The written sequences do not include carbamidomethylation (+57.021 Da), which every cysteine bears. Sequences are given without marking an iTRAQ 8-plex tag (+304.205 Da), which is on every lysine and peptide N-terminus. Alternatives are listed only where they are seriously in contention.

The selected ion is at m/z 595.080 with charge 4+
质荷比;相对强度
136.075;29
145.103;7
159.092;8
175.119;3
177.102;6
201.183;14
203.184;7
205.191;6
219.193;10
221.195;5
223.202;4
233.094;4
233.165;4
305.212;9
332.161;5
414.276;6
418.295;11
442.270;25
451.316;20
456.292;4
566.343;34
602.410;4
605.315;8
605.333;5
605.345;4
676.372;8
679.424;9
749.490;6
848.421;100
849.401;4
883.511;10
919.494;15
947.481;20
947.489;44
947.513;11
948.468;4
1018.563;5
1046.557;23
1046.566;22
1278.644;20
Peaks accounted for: 136.08 Y immonium, 305.21 tag ion, 414.28 a1, 442.27 b1, 451.32 y1, 566.34 y2, 605.32 b8++, 605.33 b2, 676.37 b3, 679.42 y3, 848.42 b5, 883.51 y5, 919.49 a6, 947.49 b6, 1018.56 a7, 1046.56 b7, 1278.64 b9-H2O
Ranking:
* HYAGDVVYSVVGFIDK | 0.99
Elemental formula: C97[13C]14H169N25[15N]2O30; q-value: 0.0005; Protein: Unconventional myosin-Id (MYO1E, A0ABI7Y7B4); Protein's organism: Felis catus; Order taken from the database: G4-D5, S9-V11, G12-F13

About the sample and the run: Species of origin: Felis catus. Sample details: time: 7 days post-infection. The protease here was trypsin. The instrument in this experiment was TripleTOF 5600.